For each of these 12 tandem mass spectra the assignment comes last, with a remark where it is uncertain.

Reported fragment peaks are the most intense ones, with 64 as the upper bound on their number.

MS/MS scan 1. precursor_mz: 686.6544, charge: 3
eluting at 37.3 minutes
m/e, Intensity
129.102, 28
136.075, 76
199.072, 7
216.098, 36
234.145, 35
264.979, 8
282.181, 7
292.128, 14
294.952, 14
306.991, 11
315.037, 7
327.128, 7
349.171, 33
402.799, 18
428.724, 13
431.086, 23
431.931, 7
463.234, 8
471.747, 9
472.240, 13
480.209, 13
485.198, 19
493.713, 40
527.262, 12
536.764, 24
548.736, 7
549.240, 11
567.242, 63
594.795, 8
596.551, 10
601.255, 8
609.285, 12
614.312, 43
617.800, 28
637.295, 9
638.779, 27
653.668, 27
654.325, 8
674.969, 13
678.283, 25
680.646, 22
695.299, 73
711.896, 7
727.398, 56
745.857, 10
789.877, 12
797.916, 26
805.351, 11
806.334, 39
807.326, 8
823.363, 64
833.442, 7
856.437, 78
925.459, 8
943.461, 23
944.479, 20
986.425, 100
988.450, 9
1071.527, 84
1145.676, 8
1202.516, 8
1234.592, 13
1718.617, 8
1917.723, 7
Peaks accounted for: 234.145 [y2], 349.171 [y3], 480.209 [y4], 567.242 [y5], 695.299 [y6], 823.363 [y7], 986.425 [y8], 493.713 [y8++], 601.255 [y10++], 614.312 [b5], 727.398 [b6], 856.437 [b7], 428.724 [b7++], 943.461 [b8], 472.240 [b8++], 1071.527 [b9], 1234.592 [b10], 617.800 [b10++], 745.857 [b12++], 129.102 [y1-H2O], 678.283 [y6-NH3], 805.351 [y7-H2O], 806.334 [y7-NH3], 485.198 [y8-NH3++], 548.736 [y9-H2O++], 925.459 [b8-H2O], 463.234 [b8-H2O++], 527.262 [b9-H2O++], 609.285 [b10-NH3++], 680.646 [parent-NH3+++], 216.098 [int. SQ], 292.128 [int. QY], 136.075 [imm(Y)], 549.240 [y9-H2O++ M+1]
Putative IDs:
  KINEELESQYQQSMDSK as its M+1 isotope (prob. 0.90)

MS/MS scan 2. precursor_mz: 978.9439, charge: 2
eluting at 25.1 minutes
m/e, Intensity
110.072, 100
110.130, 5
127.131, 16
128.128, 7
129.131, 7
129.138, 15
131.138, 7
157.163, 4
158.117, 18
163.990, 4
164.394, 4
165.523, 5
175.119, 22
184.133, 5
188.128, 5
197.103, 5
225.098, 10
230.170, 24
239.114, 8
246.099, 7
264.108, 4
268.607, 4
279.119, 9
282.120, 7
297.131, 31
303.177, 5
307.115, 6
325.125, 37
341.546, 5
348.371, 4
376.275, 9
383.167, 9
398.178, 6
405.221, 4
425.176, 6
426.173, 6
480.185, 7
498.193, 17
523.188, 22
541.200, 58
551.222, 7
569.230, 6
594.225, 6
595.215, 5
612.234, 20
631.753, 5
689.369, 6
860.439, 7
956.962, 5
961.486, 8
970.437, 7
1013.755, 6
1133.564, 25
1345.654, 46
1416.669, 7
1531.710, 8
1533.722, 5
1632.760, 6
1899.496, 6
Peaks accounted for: 175.119 [y1], 303.177 [y2], 689.369 [y5], 860.439 [y7], 961.486 [y8], 1133.564 [y10], 1345.654 [y12], 1416.669 [y13], 1531.710 [y14], 1632.760 [y15], 325.125 [b3], 426.173 [b4], 541.200 [b5], 612.234 [b6], 307.115 [b3-H2O], 523.188 [b5-H2O], 594.225 [b6-H2O], 297.131 [a3], 398.178 [a4], 970.437 [parent-NH3++], 197.103 [int. SH-CO], 225.098 [int. SH], 239.114 [int. HT], 425.176 [int. HTDA], 110.072 [imm(H)]
Putative IDs:
  (+43.01)-GSHTDAPDTATGNC(+57.02)LLQR (prob. 0.99)

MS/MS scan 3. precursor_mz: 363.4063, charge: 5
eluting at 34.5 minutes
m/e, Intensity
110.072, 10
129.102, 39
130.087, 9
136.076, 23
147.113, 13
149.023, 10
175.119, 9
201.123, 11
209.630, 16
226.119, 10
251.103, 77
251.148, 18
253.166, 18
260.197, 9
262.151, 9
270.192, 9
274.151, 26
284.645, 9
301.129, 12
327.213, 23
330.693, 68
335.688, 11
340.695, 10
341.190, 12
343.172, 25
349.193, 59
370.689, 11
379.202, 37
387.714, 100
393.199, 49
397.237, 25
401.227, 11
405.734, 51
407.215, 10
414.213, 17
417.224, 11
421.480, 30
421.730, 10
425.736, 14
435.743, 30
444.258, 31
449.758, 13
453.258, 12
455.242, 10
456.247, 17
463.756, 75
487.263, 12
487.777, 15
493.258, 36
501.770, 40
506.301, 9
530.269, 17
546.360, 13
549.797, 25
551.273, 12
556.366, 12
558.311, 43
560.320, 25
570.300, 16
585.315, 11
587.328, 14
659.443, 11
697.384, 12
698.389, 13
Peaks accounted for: 175.119 [y1], 262.151 [y2], 209.630 [y3++], 274.151 [y4++], 330.693 [y5++], 387.714 [y6++], 444.258 [y7++], 501.770 [y8++], 558.311 [y9++], 453.258 [y11+++], 270.192 [b2], 570.300 [b5], 698.389 [b6], 463.756 [b8++], 401.227 [y3-NH3], 530.269 [y4-NH3], 379.202 [y6-NH3++], 435.743 [y7-NH3++], 493.258 [y8-NH3++], 549.797 [y9-NH3++], 253.166 [b2-NH3], 340.695 [b6-H2O++], 341.190 [b6-NH3++], 397.237 [b7-H2O++], 455.242 [b8-NH3++], 343.172 [int. RAD], 456.247 [int. LDIN]
Putative IDs:
  IRADNKLDINLERSR (prob. 0.99)

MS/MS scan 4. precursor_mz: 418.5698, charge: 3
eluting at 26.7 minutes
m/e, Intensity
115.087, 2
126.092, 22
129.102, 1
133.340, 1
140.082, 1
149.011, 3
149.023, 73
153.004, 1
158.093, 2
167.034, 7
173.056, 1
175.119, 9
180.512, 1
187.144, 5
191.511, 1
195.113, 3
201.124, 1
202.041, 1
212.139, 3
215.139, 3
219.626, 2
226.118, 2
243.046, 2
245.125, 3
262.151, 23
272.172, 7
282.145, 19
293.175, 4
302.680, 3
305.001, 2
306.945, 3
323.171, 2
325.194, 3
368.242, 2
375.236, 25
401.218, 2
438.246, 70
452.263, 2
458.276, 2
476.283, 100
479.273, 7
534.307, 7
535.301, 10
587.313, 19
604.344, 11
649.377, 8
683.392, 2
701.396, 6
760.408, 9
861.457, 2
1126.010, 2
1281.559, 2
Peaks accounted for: 175.119 [y1], 262.151 [y2], 375.236 [y3], 476.283 [y4], 604.344 [y5], 701.396 [y6], 158.093 [y1-NH3], 245.125 [y2-NH3], 458.276 [y4-H2O], 587.313 [y5-NH3], 683.392 [y6-H2O], 282.145 [b2-H2O], 438.246 [b3-H2O], 219.626 [b3-H2O++], 535.301 [b4-H2O], 760.408 [b6-H2O], 861.457 [b7-H2O], 187.144 [int. TL-CO], 195.113 [int. PP], 201.124 [int. LS], 215.139 [int. TL], 226.118 [int. PQ], 323.171 [int. PPQ], 479.273 [int. RPPQ]
Putative IDs:
  (+42.01)-EKRPPQTLSR (prob. 0.99)

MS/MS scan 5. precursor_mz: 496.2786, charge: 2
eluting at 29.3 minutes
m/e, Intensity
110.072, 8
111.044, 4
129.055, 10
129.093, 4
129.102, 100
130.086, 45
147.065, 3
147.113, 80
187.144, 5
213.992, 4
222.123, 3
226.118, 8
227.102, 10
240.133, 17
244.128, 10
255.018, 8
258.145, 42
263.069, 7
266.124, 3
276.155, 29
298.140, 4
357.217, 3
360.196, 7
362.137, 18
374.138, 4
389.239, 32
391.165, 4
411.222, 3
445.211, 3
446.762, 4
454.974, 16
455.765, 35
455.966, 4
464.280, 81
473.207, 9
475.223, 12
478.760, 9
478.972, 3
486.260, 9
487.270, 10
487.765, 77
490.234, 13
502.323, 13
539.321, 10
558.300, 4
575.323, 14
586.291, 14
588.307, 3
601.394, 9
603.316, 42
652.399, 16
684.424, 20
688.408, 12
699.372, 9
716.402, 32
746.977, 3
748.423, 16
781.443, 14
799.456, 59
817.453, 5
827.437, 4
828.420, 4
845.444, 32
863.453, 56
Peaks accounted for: 147.113 [y1], 276.155 [y2], 389.239 [y3], 502.323 [y4], 601.394 [y5], 748.423 [y6], 863.453 [y7], 244.128 [b2], 391.165 [b3], 490.234 [b4], 603.316 [b5], 716.402 [b6], 845.444 [b7], 129.102 [y1-H2O], 130.086 [y1-NH3], 258.145 [y2-H2O], 684.424 [y6-CH4SO], 799.456 [y7-CH4SO], 226.118 [b2-H2O], 227.102 [b2-NH3], 374.138 [b3-NH3], 473.207 [b4-NH3], 539.321 [b5-CH4SO], 586.291 [b5-NH3], 652.399 [b6-CH4SO], 699.372 [b6-NH3], 781.443 [b7-CH4SO], 827.437 [b7-H2O], 828.420 [b7-NH3], 575.323 [a5], 688.408 [a6], 817.453 [a7], 464.280 [parent-CH4SO++], 487.270 [parent-H2O++], 487.765 [parent-NH3++], 263.069 [int. DM(+15.99)], 360.196 [int. M(+15.99)VI], 362.137 [int. DM(+15.99)V], 475.223 [int. DM(+15.99)VI]
Putative IDs:
  KDM(+15.99)VILEK (prob. 0.99)

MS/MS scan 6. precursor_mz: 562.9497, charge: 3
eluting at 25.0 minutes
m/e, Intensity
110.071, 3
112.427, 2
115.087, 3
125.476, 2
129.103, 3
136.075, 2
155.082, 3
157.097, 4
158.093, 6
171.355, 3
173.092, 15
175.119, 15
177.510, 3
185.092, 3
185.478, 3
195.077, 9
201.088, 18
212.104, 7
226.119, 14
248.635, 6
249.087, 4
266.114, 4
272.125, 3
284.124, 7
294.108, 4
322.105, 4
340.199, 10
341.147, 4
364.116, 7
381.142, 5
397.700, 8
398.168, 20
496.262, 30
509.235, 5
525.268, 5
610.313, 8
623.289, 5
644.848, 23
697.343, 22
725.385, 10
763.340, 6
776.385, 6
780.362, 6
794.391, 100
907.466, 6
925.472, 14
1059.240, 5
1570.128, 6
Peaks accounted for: 175.119 [y1], 496.262 [y4], 248.635 [y4++], 610.313 [y5], 697.343 [y6], 794.391 [y7], 397.700 [y7++], 907.466 [y8], 644.848 [y11++], 284.124 [b3], 780.362 [b7], 158.093 [y1-NH3], 776.385 [y7-H2O], 195.077 [b2-H2O], 266.114 [b3-H2O], 381.142 [b4-H2O], 763.340 [b7-NH3], 185.092 [a2], 212.104 [int. NP], 226.119 [int. PQ], 341.147 [int. DPQ], 509.235 [int. PADPQ], 110.071 [imm(H)]
Putative IDs:
  N(+0.98)PADPQRIPSNPSHR (prob. 0.80)
  NPADPQ(+0.98)RIPSNPSHR (prob. 0.15)

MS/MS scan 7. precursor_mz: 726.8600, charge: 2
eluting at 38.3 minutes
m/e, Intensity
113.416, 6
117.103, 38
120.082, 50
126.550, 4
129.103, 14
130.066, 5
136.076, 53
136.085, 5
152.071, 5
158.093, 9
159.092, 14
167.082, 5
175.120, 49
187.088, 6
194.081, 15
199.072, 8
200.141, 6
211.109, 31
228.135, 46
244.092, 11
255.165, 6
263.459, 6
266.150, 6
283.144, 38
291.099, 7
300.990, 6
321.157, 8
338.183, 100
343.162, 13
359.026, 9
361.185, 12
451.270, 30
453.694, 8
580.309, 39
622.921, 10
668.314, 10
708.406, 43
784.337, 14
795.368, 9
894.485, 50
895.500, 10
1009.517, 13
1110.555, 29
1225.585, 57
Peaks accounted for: 175.120 [y1], 338.183 [y2], 451.270 [y3], 580.309 [y4], 708.406 [y5], 894.485 [y6], 1009.517 [y7], 1110.555 [y8], 1225.585 [y9], 228.135 [b2], 343.162 [b3], 158.093 [y1-NH3], 321.157 [y2-NH3], 668.314 [y10-H2O++], 211.109 [b2-NH3], 200.141 [a2], 244.092 [int. QD], 136.076 [imm(Y)], 159.092 [imm(W)]
Putative IDs:
  VQDTDWKELYR (prob. 0.99)

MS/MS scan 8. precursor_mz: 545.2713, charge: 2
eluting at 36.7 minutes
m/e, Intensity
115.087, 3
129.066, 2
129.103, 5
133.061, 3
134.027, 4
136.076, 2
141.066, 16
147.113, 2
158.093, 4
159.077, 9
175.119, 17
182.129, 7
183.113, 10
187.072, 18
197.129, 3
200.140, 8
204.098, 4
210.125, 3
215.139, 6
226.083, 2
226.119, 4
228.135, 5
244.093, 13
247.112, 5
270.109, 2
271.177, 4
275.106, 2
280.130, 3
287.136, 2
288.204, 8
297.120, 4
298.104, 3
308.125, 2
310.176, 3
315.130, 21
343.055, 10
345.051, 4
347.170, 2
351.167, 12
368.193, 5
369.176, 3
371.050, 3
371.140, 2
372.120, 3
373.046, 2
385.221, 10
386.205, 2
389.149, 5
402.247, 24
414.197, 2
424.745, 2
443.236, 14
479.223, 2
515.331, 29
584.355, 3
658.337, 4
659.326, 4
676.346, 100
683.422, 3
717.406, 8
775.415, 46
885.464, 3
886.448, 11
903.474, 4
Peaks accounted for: 175.119 [y1], 288.204 [y2], 676.346 [y5], 775.415 [y6], 903.474 [y7], 187.072 [b2], 315.130 [b3], 414.197 [b4], 158.093 [y1-NH3], 271.177 [y2-NH3], 385.221 [y3-H2O], 386.205 [y3-NH3], 886.448 [y7-NH3], 297.120 [b3-H2O], 298.104 [b3-NH3], 159.077 [a2], 287.136 [a3], 200.140 [int. QV-CO], 228.135 [int. QV], 244.093 [int. DQ], 389.149 [int. C(+57.02)IN(+0.98)]
Putative IDs:
  ADQVC(+57.02)IN(+0.98)LR (prob. 0.99)

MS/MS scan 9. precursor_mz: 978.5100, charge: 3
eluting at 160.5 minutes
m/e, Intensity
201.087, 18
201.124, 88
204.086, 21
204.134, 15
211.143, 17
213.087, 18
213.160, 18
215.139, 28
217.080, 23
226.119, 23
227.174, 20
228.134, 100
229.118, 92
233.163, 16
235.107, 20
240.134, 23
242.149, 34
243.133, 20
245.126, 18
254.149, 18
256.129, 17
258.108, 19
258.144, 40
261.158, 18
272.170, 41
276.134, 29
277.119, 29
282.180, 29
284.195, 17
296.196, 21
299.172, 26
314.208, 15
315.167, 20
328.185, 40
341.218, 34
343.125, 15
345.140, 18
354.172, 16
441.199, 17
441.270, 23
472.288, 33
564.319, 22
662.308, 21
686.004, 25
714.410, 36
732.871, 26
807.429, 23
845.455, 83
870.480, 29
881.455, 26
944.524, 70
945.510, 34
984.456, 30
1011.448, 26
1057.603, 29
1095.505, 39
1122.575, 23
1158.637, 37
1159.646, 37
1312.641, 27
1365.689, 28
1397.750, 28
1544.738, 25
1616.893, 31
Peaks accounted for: 272.170 [y2], 472.288 [y4], 714.410 [y6], 845.455 [y7], 944.524 [y8], 1057.603 [y9], 1158.637 [y10], 228.134 [b3], 284.195 [int. GLI], 296.196 [int. TLV-H2O], 314.208 [int. TLV], 1159.646 [y10 M+1]
Putative IDs:
  AGVVSTGLIQN(+0.98)GDWTFQTLVMLETVPR (prob. 0.50)
  AGVVSTGLIQNGDWTFQTLVMLETVPR as its M+1 isotope (prob. 0.20)
  AGVVSTGLIQ(+0.98)NGDWTFQTLVMLETVPR (prob. 0.10)

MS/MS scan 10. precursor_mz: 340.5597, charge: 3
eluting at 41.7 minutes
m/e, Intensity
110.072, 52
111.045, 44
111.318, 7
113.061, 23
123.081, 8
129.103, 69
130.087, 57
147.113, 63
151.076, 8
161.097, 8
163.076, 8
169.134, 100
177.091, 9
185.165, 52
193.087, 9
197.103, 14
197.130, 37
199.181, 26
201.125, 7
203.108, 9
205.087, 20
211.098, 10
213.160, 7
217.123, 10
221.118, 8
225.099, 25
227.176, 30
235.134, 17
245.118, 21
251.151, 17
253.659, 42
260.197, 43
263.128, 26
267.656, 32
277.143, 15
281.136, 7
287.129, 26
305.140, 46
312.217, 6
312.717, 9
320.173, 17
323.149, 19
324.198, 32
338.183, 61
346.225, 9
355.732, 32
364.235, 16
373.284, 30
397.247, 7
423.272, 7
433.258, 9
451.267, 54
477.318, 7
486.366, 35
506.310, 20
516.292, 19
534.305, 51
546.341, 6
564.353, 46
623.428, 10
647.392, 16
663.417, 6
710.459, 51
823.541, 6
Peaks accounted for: 147.113 [y1], 260.197 [y2], 373.284 [y3], 486.366 [y4], 623.428 [y5], 312.217 [y5++], 710.459 [y6], 355.732 [y6++], 823.541 [y7], 197.130 [b2], 397.247 [b4], 534.305 [b5], 267.656 [b5++], 647.392 [b6], 324.198 [b6++], 129.103 [y1-H2O], 130.087 [y1-NH3], 516.292 [b5-H2O], 169.134 [a2], 506.310 [a5], 185.165 [int. VL-CO], 197.103 [int. SH-CO], 199.181 [int. LL-CO], 201.125 [int. LS], 213.160 [int. VL], 225.099 [int. SH], 227.176 [int. LL], 251.151 [int. HL], 320.173 [int. LSH-H2O], 338.183 [int. LSH], 364.235 [int. HLL], 451.267 [int. LSHL], 477.318 [int. HLLL], 110.072 [imm(H)]
Putative IDs:
  PVLSHLLLK (prob. 0.99)

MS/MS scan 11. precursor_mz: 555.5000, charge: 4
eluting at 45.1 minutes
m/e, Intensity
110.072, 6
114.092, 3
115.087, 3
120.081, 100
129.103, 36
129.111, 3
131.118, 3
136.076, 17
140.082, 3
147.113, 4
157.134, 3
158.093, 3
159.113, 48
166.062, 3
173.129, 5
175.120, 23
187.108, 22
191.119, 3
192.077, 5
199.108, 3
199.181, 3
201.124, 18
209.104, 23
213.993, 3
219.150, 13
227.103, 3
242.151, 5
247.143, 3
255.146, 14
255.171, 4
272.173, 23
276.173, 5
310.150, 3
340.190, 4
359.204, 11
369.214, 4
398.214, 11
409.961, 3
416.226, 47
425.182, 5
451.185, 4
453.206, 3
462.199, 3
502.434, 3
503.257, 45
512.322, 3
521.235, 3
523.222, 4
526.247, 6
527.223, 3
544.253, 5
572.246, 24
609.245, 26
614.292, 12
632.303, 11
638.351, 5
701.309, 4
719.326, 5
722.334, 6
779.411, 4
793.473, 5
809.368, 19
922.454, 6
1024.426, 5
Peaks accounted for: 175.120 [y1], 272.173 [y2], 359.204 [y3], 416.226 [y4], 503.257 [y5], 632.303 [y6], 1024.426 [y9], 209.104 [b2], 310.150 [b3], 425.182 [b4], 572.246 [b5], 719.326 [b6], 158.093 [y1-NH3], 255.146 [y2-NH3], 398.214 [y4-H2O], 614.292 [y6-H2O], 701.309 [b6-H2O], 544.253 [a5], 276.173 [int. FK], 521.235 [int. KNYD], 110.072 [imm(H)], 120.081 [imm(F)], 136.076 [imm(Y)]
Putative IDs:
  AHTDFFEAFKNYDESGSPR as its M+1 isotope (prob. 0.50)
  AHTDFFEAFKN(+0.98)YDESGSPR (prob. 0.40)

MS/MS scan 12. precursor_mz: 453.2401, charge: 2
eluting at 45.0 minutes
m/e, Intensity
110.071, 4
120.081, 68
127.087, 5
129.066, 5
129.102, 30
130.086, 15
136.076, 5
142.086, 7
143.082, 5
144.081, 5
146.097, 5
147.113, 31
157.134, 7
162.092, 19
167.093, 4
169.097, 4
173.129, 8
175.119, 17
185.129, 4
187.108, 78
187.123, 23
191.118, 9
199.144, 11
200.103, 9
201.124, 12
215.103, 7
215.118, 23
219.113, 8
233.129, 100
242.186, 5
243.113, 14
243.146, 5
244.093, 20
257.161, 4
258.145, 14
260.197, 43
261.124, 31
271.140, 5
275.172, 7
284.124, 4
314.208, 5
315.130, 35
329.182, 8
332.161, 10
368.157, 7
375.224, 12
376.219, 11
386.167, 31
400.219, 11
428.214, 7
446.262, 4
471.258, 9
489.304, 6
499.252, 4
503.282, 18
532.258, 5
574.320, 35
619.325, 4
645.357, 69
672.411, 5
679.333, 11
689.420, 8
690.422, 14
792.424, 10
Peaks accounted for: 147.113 [y1], 260.197 [y2], 375.224 [y3], 446.262 [y4], 503.282 [y5], 574.320 [y6], 645.357 [y7], 792.424 [y8], 261.124 [b2], 332.161 [b3], 129.102 [y1-H2O], 130.086 [y1-NH3], 242.186 [y2-H2O], 215.118 [y4-NH3++], 243.113 [b2-H2O], 233.129 [a2], 129.066 [int. AG], 143.082 [int. AA], 191.118 [int. FA-CO], 200.103 [int. AAG], 219.113 [int. FA], 244.093 [int. GAD], 271.140 [int. AAGA], 315.130 [int. AGAD], 120.081 [imm(F)]
Putative IDs:
  (+42.01)-AFAAGADIK (prob. 0.99)

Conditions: The material is from Homo sapiens. Digest: trypsin. Fragmentation was carried out by HCD.